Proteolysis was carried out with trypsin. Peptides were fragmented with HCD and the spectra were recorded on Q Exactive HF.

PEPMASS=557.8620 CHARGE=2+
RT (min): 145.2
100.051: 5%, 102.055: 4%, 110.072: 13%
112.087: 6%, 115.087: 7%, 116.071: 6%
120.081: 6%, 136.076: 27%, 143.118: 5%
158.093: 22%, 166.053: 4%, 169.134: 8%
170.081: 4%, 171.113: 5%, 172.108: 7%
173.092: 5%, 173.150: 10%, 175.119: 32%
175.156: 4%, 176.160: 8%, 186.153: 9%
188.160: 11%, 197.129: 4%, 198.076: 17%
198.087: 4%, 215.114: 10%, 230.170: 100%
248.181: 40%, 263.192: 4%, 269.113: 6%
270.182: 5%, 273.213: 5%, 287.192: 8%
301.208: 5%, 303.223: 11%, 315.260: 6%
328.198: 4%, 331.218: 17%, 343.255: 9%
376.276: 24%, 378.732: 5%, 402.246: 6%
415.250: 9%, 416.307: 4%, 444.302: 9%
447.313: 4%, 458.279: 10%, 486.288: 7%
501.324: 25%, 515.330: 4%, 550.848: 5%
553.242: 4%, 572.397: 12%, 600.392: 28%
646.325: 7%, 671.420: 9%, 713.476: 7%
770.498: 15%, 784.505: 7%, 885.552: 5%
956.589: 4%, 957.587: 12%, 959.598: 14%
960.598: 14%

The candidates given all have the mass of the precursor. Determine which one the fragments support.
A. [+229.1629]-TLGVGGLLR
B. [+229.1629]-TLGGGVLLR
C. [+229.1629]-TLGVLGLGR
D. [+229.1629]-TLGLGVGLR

Choose C, [+229.1629]-TLGVLGLGR. Matched b and y ions per candidate: 8 for A, 6 for B, 11 for C and 7 for D.

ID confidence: 99%
Matched peaks: 175.12: y1 +R, 402.25: y4 +GLG, 515.33: y5 +L, 671.42: y7 +GV, 784.51: y8 +L, 331.22: b1 +[+229.1629]-T, 444.30: b2 +L, 501.32: b3 +G, 600.39: b4 +V, 713.48: b5 +L, 770.50: b6 +G, 158.09: y1-NH3, 215.11: y2-NH3, 328.20: y3-NH3, 303.22: a1, 416.31: a2, 572.40: a4, 270.18: int(LGV), 112.09: Imm-R-NH3, 230.17: whole tag